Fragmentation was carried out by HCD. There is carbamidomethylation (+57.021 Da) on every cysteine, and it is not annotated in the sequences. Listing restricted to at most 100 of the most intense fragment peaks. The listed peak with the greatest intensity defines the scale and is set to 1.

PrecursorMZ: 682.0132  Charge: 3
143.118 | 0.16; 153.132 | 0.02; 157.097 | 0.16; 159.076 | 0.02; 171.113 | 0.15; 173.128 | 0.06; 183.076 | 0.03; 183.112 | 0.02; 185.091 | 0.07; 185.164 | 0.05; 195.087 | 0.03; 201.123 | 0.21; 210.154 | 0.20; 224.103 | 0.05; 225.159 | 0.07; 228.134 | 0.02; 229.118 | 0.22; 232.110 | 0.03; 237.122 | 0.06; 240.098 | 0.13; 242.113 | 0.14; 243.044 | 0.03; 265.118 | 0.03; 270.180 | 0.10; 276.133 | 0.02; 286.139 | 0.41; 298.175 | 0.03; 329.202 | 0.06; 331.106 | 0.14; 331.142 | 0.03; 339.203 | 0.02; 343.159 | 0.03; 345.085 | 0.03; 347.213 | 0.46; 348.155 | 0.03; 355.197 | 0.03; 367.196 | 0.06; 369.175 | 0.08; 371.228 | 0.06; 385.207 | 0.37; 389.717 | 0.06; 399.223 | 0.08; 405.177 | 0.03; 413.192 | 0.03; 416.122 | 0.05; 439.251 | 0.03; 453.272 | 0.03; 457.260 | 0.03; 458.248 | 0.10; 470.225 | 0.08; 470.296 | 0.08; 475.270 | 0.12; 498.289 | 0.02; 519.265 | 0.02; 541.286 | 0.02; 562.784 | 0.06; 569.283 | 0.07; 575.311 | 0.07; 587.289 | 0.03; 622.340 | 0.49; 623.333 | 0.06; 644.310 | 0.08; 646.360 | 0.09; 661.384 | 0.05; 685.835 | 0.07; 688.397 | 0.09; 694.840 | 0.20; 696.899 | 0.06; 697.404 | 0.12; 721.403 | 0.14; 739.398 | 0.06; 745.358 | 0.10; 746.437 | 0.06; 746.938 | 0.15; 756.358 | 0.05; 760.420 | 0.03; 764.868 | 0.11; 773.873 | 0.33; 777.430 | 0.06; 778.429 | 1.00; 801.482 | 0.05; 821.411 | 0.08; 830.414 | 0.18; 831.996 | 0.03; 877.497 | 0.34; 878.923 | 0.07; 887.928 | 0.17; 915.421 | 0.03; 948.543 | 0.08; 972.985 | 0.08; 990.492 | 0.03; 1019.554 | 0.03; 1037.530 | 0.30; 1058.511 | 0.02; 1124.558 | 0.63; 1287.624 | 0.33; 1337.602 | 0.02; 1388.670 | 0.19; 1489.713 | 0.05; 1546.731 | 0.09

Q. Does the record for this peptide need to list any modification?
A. Yes - deamidation on N17.

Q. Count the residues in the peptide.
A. Its length is 19 residues.

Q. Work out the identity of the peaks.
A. 475.270 -> y(4), 622.340 -> y(5), 721.403 -> y(6), 778.429 -> y(7), 389.717 -> y(7)^2, 877.497 -> y(8), 439.251 -> y(8)^2, 1037.530 -> y(9), 519.265 -> y(9)^2, 1124.558 -> y(10), 562.784 -> y(10)^2, 1287.624 -> y(11), 644.310 -> y(11)^2, 1388.670 -> y(12), 694.840 -> y(12)^2, 1489.713 -> y(13), 745.358 -> y(13)^2, 1546.731 -> y(14), 773.873 -> y(14)^2, 830.414 -> y(15)^2, 887.928 -> y(16)^2, 972.985 -> y(18)^2, 157.097 -> b(2), 270.180 -> b(3), 385.207 -> b(4), 498.289 -> b(5), 685.835 -> y(12)-H2O^2, 764.868 -> y(14)-H2O^2, 821.411 -> y(15)-H2O^2, 878.923 -> y(16)-H2O^2, 367.196 -> b(4)-H2O, 739.398 -> b(8)-H2O, 470.296 -> a(5), 143.118 -> int GI-CO, 159.076 -> int GT, 171.113 -> int GI, 201.123 -> int ID-CO, 229.118 -> int ID, 237.122 -> int TY-CO, 265.118 -> int TY, 286.139 -> int GID, 399.223 -> int GIDL

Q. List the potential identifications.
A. VGIDLGTTYSCVGVFKN(+0.98)GR
Estimated confidence: 0.99
Not ruled out: -

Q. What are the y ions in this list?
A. y4, y5, y6, y7, y8, y9, y10, y11, y12, y13, y14, y15, y16 and y18.

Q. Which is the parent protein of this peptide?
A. Endoplasmic reticulum chaperone BiP (HSPA5, P11021), residues 31 to 49.

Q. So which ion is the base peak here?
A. The peak at m/z 778.429 is the ion y(7), which here means the last 7 residues (GVFKNGR), charge 1+.